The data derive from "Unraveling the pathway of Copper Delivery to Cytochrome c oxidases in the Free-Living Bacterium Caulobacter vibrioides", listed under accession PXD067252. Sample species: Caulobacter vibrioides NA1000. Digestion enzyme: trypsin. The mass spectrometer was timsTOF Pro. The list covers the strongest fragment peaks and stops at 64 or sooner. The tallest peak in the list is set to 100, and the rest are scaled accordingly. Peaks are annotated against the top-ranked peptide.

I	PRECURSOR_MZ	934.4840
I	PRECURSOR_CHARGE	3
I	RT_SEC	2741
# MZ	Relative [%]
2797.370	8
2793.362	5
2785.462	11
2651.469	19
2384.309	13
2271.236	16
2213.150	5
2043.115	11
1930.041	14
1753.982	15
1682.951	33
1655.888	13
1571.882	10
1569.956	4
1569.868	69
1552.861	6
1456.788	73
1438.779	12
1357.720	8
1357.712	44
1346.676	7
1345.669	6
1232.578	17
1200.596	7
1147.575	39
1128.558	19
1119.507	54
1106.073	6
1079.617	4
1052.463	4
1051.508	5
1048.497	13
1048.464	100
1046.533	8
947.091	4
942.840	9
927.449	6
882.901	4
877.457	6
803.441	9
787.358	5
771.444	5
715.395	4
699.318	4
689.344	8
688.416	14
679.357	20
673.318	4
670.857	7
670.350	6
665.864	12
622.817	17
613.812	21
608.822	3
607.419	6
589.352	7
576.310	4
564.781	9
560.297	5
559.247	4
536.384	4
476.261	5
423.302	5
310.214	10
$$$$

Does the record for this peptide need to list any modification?
The answer is no.

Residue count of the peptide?
It has 25 residues.

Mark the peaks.
int. PIV at 310.214 | b5 at 476.261 | int. PIVIL at 536.384 | b6 at 589.352 | int. PIVILA at 607.419 | b12-18^2+ at 613.812 | b12^2+ at 622.817 | b13-18^2+ at 670.350 | b13-18^2+ iso1 at 670.857 | y5 at 673.318 | b13^2+ at 679.357 | b7 at 688.416 | b8 at 803.441 | b10 at 1046.533 | y8 at 1048.464 | y9 at 1119.507 | b11 at 1147.575 | y10 at 1232.578 | y11 at 1345.669 | y11 iso1 at 1346.676 | b13 at 1357.712 | b14-18 at 1438.779 | b14 at 1456.788 | b15 at 1569.868 | b16 at 1682.951 | b17 at 1753.982

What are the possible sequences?
HGPIALVDDQTPIVILAPYDSYFEK
Match confidence: secure

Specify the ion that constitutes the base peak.
The peak at m/z 1048.464 comes from y8, that is, the last 8 residues (PYDSYFEK), charge 1+.

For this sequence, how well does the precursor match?
The error is -0.8 ppm, given a calculated m/z of 934.4847.